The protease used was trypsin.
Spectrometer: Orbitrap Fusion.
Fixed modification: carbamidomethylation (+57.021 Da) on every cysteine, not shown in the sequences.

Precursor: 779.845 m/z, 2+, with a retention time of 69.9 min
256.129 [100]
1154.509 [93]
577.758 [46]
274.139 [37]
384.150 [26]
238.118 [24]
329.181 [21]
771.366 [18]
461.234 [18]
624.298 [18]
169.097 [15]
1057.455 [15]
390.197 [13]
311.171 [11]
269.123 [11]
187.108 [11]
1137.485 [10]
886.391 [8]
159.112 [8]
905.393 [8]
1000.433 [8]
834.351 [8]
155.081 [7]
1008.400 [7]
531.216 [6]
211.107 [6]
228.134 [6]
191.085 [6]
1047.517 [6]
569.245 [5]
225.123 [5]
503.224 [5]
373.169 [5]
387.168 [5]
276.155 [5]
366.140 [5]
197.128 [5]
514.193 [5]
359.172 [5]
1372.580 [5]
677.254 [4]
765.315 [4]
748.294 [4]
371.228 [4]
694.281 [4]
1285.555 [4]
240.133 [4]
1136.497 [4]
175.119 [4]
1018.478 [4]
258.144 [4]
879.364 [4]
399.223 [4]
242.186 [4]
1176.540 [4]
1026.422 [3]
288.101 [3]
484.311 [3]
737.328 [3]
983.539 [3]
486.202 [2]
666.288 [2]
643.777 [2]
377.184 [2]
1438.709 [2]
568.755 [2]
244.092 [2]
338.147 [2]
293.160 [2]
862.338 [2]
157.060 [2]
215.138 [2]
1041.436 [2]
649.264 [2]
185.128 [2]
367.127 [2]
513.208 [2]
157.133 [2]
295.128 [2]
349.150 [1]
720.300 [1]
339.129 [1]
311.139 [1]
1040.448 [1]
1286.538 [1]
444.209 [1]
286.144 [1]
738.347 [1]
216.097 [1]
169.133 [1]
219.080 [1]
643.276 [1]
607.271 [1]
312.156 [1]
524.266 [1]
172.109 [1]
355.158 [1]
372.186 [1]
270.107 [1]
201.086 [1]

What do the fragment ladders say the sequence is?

Precursor m/z 779.845 at 2+ works out to 1557.675 Da neutral mass.

y ladder as read from the C-terminus, with water plus a proton (19.018) as the base:
y2 276.155: +257.137 = possibly E + K, or R + T (order not shown)
y3 390.197: +114.042 = N
y4 461.234: +71.037 = A
y5 624.298: +163.064 = Y
y6 771.366: +147.068 = F
y7 886.391: +115.025 = D
y8 1000.433: +114.042 = N
y9 1057.455: +57.022 = G
y10 1154.509: +97.054 = P
y11 1285.555: +131.046 = M
y12 1372.580: +87.025 = S
Taking the last y ion from MH+ leaves 186.10 = possibly S + V (order not shown)

b series | from N-terminus | start H+ (1.007):
b2 187.108: +186.101 = possibly S + V (order not shown)
b3 274.139: +87.031 = S

Reading, N- to C-terminus: <186.101>SMPGNDFYAN<257.137> (unresolved stretches are given as masses).

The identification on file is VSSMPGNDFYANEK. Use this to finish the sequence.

VS accounts for the 186.101 gap (calc. 186.100).
EK accounts for the 257.137 gap (calc. 257.138).
Total: 1557.677 Da calculated, 1557.675 Da from the precursor.

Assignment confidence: 0.99
Fragment ions: 276.16 y2+; 390.20 y3+; 461.23 y4+; 624.30 y5+; 771.37 y6+; 886.39 y7+; 1000.43 y8+; 1057.46 y9+; 1154.51 y10+; 577.76 y10++; 1285.56 y11+; 643.28 y11++; 1372.58 y12+; 187.11 b2+; 274.14 b3+; 258.14 y2-H2O+; 372.19 y3-H2O+; 373.17 y3-NH3+; 444.21 y4-NH3+; 607.27 y5-NH3+; 1136.50 y10-H2O+; 1137.49 y10-NH3+; 568.76 y10-H2O++; 569.25 y10-NH3++; 169.10 b2-H2O+; 256.13 b3-H2O+; 387.17 b4-H2O+; 159.11 a2+; 155.08 internal PG; 191.09 internal SM-CO; 216.10 internal NE-CO; 219.08 internal SM; 244.09 internal NE; 269.12 internal PGN; 311.14 internal FY; 349.15 internal YAN; 384.15 internal PGND; 531.22 internal PGNDF; 694.28 internal PGNDFY